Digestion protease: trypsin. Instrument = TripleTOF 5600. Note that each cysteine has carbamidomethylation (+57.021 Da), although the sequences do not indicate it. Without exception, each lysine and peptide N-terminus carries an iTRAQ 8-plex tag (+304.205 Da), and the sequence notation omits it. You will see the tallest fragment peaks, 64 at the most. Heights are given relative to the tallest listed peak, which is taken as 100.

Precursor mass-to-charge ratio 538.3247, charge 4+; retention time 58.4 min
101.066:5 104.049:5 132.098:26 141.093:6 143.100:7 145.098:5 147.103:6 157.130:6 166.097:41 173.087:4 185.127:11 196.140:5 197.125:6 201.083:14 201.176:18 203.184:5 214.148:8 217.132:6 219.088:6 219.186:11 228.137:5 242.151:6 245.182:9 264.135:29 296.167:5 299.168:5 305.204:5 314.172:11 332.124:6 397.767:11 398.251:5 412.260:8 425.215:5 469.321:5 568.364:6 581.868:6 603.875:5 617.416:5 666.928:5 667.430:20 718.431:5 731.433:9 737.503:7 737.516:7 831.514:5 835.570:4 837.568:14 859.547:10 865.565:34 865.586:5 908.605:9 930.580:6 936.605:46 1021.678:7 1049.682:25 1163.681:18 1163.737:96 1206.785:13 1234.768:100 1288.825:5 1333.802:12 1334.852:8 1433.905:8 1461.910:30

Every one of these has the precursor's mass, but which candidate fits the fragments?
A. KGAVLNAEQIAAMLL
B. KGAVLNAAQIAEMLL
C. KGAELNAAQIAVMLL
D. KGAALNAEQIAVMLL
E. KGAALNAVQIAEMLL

Option E: KGAALNAVQIAEMLL. Matched b and y ions: 4 for A, 6 for B, 4 for C, 8 for D and 10 for E.

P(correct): 99%
Matched peaks: 245.18 y_2, 737.52 b_1, 397.77 b_2^2, 865.57 b_3, 936.61 b_4, 1049.68 b_5, 1163.74 b_6, 1234.77 b_7, 667.43 b_8^2, 1461.91 b_9, 837.57 a_3, 908.61 a_4, 1433.91 a_9, 185.13 internal AL, 242.15 internal QI, 299.17 internal ALN, 314.17 internal IAE, 332.12 internal AEM